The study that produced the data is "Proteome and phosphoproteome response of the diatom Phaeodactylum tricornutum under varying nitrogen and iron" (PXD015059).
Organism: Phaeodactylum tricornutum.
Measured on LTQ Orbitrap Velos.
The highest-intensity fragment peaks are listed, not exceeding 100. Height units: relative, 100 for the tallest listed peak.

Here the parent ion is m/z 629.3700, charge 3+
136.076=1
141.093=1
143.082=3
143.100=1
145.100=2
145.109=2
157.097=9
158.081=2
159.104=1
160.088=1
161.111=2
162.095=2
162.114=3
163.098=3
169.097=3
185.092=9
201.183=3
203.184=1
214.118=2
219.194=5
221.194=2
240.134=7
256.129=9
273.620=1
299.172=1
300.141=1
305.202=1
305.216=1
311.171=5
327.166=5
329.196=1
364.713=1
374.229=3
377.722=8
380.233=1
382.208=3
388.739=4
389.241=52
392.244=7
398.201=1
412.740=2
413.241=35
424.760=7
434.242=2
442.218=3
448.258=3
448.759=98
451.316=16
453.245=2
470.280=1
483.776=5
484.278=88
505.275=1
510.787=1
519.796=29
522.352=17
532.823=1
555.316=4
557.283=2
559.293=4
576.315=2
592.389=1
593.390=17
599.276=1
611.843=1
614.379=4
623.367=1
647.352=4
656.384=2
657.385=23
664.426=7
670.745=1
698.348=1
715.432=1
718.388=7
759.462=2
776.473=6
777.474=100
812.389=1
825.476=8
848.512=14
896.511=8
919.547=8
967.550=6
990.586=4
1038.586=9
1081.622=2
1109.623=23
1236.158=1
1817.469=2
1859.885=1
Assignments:
777.474  y5
389.241  y5++
1109.623  b10
657.385  b4
593.390  y3
522.352  y2
451.316  y1
848.512  y6
256.129  AAP(ox) internal
157.097  AP(ox)-CO internal
1038.586  b9
185.092  AP(ox) internal
919.547  y7
896.511  b7
825.476  b6
664.426  y4
424.760  y6++
392.244  b1
240.134  APA internal
967.550  b8
311.171  APAA internal
327.166  AAAP(ox) internal
990.586  y8
382.208  PAAAA internal
143.082  AA internal
169.097  PA internal
214.118  AAA internal
453.245  PAAAAA internal
434.242  PPAPA internal
1081.622  a10
305.216  intact tag
623.367  p-H2O+++
505.275  PPAPAA internal
Rank 1: (itraq8)-SPPAPAAAAAP(ox)AAAK(itraq8)
Assignment confidence: 99%
Competing matches: none
Modifications: an iTRAQ 8-plex tag on the N-terminus, oxidation on P11 and an iTRAQ 8-plex tag on K15
Monoisotopic mass: 1885.0883 Da
Matched intensity: 51%
Order taken from the database: P2-A4, P5-A6